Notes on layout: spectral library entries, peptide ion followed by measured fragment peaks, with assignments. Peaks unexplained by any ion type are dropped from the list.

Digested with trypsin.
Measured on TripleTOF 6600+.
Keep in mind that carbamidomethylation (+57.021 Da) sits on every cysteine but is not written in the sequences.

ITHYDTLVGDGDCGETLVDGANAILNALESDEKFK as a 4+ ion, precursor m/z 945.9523
2148.104 187 [y20]
2047.081 187 [y19]
1834.918 653 [y17]
1486.634 96 [b14-H2O]
1477.791 233 [y13]
1406.754 283 [y12]
1324.630 93 [y25-H2O++]
1293.683 1000 [y11]
1287.581 280 [b12]
1180.574 434 [y10]
1167.602 503 [y22++]
1162.577 240 [y10-H2O]
1115.541 280 [b10]
1066.529 236 [y9]
995.501 187 [y8]
967.502 905 [y18++]
943.491 705 [b8]
882.421 283 [y7]
860.451 467 [y16++]
844.415 979 [b7]
826.418 349 [b7-H2O]
731.330 373 [b6]
630.278 187 [b5]
352.195 93 [b3]
215.138 236 [b2]
187.145 140 [a2]
ID confidence: almost certain